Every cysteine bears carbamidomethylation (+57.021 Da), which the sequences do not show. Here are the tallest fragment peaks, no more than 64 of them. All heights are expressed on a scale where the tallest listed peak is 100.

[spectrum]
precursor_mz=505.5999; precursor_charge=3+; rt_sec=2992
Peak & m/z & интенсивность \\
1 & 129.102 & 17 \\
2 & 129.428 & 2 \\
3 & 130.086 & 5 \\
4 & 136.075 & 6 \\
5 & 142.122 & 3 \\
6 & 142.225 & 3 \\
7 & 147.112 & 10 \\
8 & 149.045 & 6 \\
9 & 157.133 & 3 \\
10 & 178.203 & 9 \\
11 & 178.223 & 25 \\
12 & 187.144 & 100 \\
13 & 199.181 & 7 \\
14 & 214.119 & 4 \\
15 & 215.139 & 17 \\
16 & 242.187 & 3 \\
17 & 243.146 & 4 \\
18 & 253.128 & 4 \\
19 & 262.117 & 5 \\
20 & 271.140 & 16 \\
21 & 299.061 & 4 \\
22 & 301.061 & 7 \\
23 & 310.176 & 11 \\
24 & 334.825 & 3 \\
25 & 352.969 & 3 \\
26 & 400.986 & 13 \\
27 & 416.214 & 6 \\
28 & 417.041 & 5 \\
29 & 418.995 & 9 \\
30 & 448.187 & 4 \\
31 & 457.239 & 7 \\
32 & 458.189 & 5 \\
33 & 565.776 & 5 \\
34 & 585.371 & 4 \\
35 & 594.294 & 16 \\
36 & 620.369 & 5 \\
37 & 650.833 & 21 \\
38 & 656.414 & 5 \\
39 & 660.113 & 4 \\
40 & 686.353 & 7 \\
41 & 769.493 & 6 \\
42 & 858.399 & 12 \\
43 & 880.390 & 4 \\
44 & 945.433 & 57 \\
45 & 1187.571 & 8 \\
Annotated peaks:
129.10: y1-H2O
130.09: y1-NH3
136.08: Y immonium
147.11: y1
187.14: a2
215.14: b2
271.14: y4-NH3++
310.18: y2
457.24: y3
594.29: y9++
650.83: y10++
686.35: y5
858.40: y7
945.43: y8
1187.57: y9
Candidate peptides: {"TIIK[GG]SGDQTFYK": "very high"}
Elemental formula: C68H107N17O22; Calculated monoisotopic mass: 1513.7777 Da; Error: +0.1 ppm; Explained intensity: 65%; Backbone bonds with an ion: 8 of 11; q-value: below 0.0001; Species: Homo sapiens; Measured neutral mass: 1513.778 Da; Residues the ladder does not order: T1-I2, G6-D7, Q8-T9

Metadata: Biological source: Homo sapiens. Experimental condition: strain: HEK293T; material: cells; genotype: mysterin RING finger mutant (H4014N) overexpression; extract: K-ε-GG ubiquitin remnant peptide enrichment. The digest was prepared with trypsin. Mass spectrometer Orbitrap Fusion Lumos, fragmentation HCD.